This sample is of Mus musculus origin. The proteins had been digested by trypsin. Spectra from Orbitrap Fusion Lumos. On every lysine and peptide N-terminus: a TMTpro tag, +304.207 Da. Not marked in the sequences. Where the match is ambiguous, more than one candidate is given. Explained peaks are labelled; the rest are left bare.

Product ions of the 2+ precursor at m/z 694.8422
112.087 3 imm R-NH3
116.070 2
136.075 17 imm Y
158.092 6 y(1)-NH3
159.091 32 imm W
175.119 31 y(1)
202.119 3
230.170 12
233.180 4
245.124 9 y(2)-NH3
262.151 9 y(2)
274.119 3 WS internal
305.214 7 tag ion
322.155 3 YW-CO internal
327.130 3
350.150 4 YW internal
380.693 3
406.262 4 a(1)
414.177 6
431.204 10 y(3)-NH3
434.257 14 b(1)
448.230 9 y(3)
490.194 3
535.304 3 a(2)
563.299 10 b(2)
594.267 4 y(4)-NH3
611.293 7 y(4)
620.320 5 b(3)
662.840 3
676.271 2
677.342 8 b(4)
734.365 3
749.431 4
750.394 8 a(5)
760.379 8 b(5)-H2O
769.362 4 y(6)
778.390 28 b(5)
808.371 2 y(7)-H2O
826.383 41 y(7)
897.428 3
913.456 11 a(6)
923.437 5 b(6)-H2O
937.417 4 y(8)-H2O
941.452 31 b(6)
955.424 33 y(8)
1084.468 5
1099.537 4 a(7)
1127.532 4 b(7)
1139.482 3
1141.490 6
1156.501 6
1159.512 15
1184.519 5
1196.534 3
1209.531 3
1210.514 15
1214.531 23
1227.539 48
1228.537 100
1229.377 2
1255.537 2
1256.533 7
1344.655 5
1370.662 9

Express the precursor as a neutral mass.
In daltons, 1387.670, from (m/z − 1.00728) × 2.

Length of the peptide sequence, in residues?
9 residues.

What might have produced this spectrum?
EEGGTYWSR
Est. probability: 99%